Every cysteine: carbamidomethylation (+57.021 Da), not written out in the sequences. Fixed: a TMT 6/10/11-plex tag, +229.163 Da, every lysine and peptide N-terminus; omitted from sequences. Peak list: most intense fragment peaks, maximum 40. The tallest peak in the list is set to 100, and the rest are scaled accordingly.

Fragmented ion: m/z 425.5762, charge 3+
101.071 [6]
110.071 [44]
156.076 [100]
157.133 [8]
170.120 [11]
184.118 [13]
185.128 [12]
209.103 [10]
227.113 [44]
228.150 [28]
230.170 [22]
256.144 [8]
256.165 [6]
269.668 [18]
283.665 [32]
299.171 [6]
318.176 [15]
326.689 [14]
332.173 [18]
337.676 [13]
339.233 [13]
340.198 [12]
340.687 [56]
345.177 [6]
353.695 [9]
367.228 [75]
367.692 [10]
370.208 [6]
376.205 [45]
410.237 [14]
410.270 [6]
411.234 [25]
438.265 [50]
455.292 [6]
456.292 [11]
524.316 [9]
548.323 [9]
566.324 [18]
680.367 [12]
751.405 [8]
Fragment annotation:
| m/z | ion |
|---|---|
| 156.076 | y1 +H |
| 227.113 | y2 +A |
| 340.198 | y3 +L |
| 411.234 | y4 +A |
| 524.316 | y5 +L |
| 367.228 | b1 +H |
| 184.118 | b1++ |
| 438.265 | b2 +A |
| 566.324 | b3 +Q |
| 283.665 | b3++ |
| 680.367 | b4 +N |
| 340.687 | b4++ |
| 751.405 | b5 +A |
| 376.205 | b5++ |
| 209.103 | y2-H2O |
| 332.173 | b4-NH3++ |
| 367.692 | b5-NH3++ |
| 339.233 | a1 |
| 410.270 | a2 |
| 157.133 | int AL-CO |
| 185.128 | int AL |
| 256.165 | int ALA |
| 299.171 | int NAL |
| 370.208 | int NALA |
| 101.071 | Q immonium |
| 110.071 | H immonium |
| 230.170 | intact tag |
Candidate peptides:
- HAQNALALAH 99%
PTMs: only the fixed ones | Theoretical neutral mass: 1273.7094 Da | Share of listed intensity explained: 80% | Cleavages seen: 9 of 9 | Protein match: O-acetylhomoserine aminocarboxypropyltransferase (CTHT_0008580, G0S034) | Protein's organism: Chaetomium thermophilum | Observed mass: 1273.707 Da | Residues the ladder does not order: none

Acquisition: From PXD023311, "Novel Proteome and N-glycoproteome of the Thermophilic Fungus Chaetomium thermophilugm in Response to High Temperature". Sample species: Thermochaetoides thermophila. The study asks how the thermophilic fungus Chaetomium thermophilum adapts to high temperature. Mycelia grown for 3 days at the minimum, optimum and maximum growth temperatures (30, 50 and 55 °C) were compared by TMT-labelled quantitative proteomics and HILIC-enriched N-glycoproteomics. Recorded for this sample: strain: CGMCC 3.17990; material: mycelium; medium: CCM medium; time: 3 days growth; temperature: 30, 50 and 55 °C mixed in one TMT set; fraction: 5. The proteins were cleaved with trypsin. How were the spectra acquired? On Q Exactive Plus, using HCD.